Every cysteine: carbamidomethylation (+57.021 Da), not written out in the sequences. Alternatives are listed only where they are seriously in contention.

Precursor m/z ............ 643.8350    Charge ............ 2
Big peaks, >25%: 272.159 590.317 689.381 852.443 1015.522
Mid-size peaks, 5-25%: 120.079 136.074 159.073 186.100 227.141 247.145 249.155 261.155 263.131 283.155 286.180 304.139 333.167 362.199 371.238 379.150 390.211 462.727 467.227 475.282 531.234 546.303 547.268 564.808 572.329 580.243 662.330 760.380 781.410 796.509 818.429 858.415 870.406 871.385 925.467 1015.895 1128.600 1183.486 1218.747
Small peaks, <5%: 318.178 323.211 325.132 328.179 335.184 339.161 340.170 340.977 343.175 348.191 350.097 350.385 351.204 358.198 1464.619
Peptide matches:
  SALYYVDLTGGK, 99%
Modifications: none | Formula: C59H91N13O19 | Cleavages seen: 8 of 11 | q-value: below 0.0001 | Observed mass: 1285.655 Da | Order not shown by the fragments: S1-A2, G10-K12
Annotated peaks: 136.07 [imm Y], 261.16 [y3], 272.16 [b3], 348.19 [internal-ALY], 362.20 [y4], 475.28 [y5], 564.81 [y10(2+)], 590.32 [y6], 689.38 [y7], 852.44 [y8], 925.47 [b8], 1015.52 [y9], 1128.60 [y10]

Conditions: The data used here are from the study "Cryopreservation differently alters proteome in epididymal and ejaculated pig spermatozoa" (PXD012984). The sample was obtained from Sus scrofa domesticus. Digest: trypsin. The measurements were made on TripleTOF 5600.